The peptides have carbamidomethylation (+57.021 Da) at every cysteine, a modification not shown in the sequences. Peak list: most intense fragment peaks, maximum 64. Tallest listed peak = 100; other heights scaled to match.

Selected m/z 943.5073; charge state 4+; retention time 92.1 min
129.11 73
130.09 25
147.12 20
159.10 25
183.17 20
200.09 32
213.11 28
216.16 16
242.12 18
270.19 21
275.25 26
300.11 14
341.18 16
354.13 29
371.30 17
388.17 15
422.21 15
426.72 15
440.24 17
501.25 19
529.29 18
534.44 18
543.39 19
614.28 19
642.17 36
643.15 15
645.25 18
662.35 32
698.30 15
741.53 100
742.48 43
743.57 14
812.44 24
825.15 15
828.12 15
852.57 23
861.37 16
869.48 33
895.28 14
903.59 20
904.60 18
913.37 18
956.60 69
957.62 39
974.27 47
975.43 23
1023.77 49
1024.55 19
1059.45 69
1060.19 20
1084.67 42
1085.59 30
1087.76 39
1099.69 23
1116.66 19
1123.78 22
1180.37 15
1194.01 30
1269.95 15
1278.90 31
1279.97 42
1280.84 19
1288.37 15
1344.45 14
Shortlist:
1. AKAEELGLTWLAEIGAHGVVAGPDSTLQSQPANAIKK (99%)
Theoretical neutral mass: 3770.0003 Da
Matched intensity: 62%
Cleavages seen: 18 of 36
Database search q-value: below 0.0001
Source protein: Probable acetyl-CoA acetyltransferase (MSMEG_4920, A0R1Y7)
Position in protein: 259-295
Taxon: Mycolicibacterium smegmatis
Marked peaks:
129.11 73 y1-18
130.09 25 ?
147.12 20 y1
159.10 25 imm. W
183.17 20 b2-17
200.09 32 b2
213.11 28 ?
216.16 16 ?
242.12 18 ?
270.19 21 ?
275.25 26 y2
300.11 14 ?
341.18 16 ?
354.13 29 ?
371.30 17 y3-17 or y7^2+
388.17 15 y3
422.21 15 ?
426.72 15 ?
440.24 17 ?
501.25 19 a5
529.29 18 b5
534.44 18 ?
543.39 19 ?
614.28 19 ?
642.17 36 ?
643.15 15 ?
645.25 18 ?
662.35 32 ?
698.30 15 ?
741.53 100 y7
742.48 43 y7 13C
743.57 14 ?
812.44 24 b8
825.15 15 ?
828.12 15 ?
852.57 23 ?
861.37 16 ?
869.48 33 y8
895.28 14 ?
903.59 20 ?
904.60 18 ?
913.37 18 b9 or y18^2+
956.60 69 y9
957.62 39 y9 13C
974.27 47 b19^2+
975.43 23 ?
1023.77 49 b20^2+
1024.55 19 ?
1059.45 69 y21^2+ or b21^2+
1060.19 20 ?
1084.67 42 y10
1085.59 30 y10 13C
1087.76 39 b22^2+
1099.69 23 b10
1116.66 19 ?
1123.78 22 y23^2+
1180.37 15 y24^2+
1194.01 30 b24^2+
1269.95 15 ?
1278.90 31 b26-18^2+
1279.97 42 y26^2+
1280.84 19 ?
1288.37 15 ?
1344.45 14 b27^2+

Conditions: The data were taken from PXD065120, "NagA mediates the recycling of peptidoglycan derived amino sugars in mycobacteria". Sample: Mycolicibacterium smegmatis. Protease for the digest: trypsin. Instrument used: Orbitrap Fusion. Low-resolution MS/MS; allow 0.5 m/z on fragment masses.